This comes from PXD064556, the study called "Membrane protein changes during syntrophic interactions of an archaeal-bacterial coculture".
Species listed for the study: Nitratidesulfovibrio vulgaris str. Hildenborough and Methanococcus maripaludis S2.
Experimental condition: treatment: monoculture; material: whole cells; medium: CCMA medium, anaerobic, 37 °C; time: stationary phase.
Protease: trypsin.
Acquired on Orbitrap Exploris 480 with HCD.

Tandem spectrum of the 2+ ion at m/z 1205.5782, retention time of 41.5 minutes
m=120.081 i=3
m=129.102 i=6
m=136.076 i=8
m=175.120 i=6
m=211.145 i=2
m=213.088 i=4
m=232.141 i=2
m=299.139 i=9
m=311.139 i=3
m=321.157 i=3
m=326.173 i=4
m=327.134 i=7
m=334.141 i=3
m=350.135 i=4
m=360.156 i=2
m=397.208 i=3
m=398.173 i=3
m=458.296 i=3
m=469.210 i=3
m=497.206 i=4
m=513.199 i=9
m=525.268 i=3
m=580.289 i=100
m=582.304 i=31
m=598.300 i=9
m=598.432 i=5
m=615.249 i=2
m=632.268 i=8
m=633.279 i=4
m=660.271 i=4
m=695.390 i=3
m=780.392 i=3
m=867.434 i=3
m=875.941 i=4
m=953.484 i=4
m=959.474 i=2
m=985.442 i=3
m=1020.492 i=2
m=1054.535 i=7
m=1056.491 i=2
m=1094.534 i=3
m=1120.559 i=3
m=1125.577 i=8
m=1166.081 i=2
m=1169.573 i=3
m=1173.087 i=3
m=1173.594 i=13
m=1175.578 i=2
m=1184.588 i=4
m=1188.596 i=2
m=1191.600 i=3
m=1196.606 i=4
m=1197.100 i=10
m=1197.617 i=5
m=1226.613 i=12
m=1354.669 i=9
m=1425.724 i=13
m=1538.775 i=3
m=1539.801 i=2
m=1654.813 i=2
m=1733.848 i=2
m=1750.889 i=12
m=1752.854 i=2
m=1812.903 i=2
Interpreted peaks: none made
Sequences that fit: no confident match
Precursor neutral mass: 2409.142 Da